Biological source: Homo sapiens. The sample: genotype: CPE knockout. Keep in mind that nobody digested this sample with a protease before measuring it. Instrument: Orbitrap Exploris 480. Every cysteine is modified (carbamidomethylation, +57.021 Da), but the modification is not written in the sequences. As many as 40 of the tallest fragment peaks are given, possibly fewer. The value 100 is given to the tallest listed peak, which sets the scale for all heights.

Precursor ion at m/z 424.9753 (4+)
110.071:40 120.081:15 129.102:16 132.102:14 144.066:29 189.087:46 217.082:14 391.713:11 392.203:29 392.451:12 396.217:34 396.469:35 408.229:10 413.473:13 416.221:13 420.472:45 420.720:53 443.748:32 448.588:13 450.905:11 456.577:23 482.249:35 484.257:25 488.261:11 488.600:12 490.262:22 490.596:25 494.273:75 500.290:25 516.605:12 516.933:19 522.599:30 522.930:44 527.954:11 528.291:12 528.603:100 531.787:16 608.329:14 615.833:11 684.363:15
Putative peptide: DTHKSEIAHRFKDL
Match confidence: high
Formula: C74H117N23O23
Monoisotopic mass: 1695.8693 Da
Precursor mass error: +1.7 ppm
Cleavages seen: 9 of 13
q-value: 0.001
Taxon: Bos taurus
Residues the ladder does not order: S5-E6, H9-K12
Assigned peaks: 132.102 [y_1], 408.229 [y_6^2], 443.748 [y_7^2], 500.290 [y_8^2], 608.329 [y_10^2], 448.588 [y_11^3], 494.273 [y_12^3], 527.954 [y_13^3], 396.217 [y_13^4], 217.082 [b_2], 484.257 [b_12^3], 522.599 [b_13^3], 189.087 [a_2], 420.472 [p-H2O^4], 420.720 [p-NH3^4], 110.071 [H immonium], 120.081 [F immonium], 396.469 [y_13^4 M+1], 522.930 [b_13^3 M+1], 528.291 [y_13^3 M+1]